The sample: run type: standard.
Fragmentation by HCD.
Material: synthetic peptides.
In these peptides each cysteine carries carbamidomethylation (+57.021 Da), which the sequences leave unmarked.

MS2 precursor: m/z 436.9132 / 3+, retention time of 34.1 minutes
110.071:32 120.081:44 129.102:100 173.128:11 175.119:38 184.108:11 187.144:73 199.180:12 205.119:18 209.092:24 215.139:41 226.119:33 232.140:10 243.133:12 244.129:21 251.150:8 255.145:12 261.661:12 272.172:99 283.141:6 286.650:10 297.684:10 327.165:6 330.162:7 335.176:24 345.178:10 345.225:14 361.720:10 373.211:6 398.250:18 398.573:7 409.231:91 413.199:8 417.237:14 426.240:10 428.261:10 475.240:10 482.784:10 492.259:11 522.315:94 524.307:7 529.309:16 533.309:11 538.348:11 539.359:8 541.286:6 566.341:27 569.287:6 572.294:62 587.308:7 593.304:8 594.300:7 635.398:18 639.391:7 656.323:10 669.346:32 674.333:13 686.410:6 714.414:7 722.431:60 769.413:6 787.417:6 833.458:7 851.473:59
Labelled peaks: 175.119 y_1 | 272.172 y_2 | 409.231 y_3 | 205.119 y_3^2+ | 522.315 y_4 | 261.661 y_4^2+ | 635.398 y_5 | 722.431 y_6 | 361.720 y_6^2+ | 851.473 y_7 | 426.240 y_7^2+ | 482.784 y_8^2+ | 533.309 y_9^2+ | 398.573 y_10^3+ | 244.129 b_2 | 345.178 b_3 | 587.308 b_5 | 674.333 b_6 | 787.417 b_7 | 255.145 y_2-NH3 | 833.458 y_7-H2O | 417.237 y_7-H2O^2+ | 226.119 b_2-H2O | 327.165 b_3-H2O | 569.287 b_5-H2O | 656.323 b_6-H2O | 769.413 b_7-H2O | 187.144 int(TL-CO) | 215.139 int(TL) | 243.133 int(LE) | 251.150 int(LH) | 110.071 immonium H
Matches: {"DKTLESILHPR": "confident"}
Elemental formula: C57H97N17O18
Monoisotopic mass: 1307.7197 Da
Precursor mass error: -1.5 ppm
Share of listed intensity explained: 61%
Bond coverage: 10 of 10
Measured neutral mass: 1307.718 Da